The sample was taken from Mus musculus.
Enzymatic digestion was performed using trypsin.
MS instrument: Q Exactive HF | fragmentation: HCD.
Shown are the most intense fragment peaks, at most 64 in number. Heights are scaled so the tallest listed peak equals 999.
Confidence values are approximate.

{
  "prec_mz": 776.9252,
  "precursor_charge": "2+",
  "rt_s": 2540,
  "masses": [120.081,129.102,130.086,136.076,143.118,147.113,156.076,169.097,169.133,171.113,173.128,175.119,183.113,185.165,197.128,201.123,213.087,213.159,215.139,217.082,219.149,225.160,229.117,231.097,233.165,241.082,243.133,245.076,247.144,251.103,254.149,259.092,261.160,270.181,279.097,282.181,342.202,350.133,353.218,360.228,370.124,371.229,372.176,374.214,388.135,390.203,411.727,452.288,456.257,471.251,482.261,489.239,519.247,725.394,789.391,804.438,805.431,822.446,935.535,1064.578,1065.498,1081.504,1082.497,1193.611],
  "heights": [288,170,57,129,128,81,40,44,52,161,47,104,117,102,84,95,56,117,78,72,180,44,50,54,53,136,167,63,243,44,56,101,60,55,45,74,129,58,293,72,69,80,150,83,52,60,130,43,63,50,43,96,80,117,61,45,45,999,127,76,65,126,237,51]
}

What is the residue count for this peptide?
14 residues in total.

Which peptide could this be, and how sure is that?
VFLEELPPATPSPR
Assignment confidence: 0.99

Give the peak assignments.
{"y(1)": 175.12, "y(4)": 456.26, "y(7)": 725.39, "y(8)": 822.45, "y(8)++": 411.73, "y(9)": 935.54, "y(10)": 1064.58, "y(11)": 1193.61, "b(2)": 247.14, "b(3)": 360.23, "y(8)-H2O": 804.44, "a(2)": 219.15, "int LEE": 372.18, "int FLE": 390.20, "int FLEE": 519.25, "imm(F)": 120.08}

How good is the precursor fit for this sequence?
We calculate m/z 776.9221, so the error is +4.0 ppm.

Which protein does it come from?
Sodium-dependent phosphate transport protein 2A (Slc34a1, Q60825), residues 612 to 625.

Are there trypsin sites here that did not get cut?
None were missed.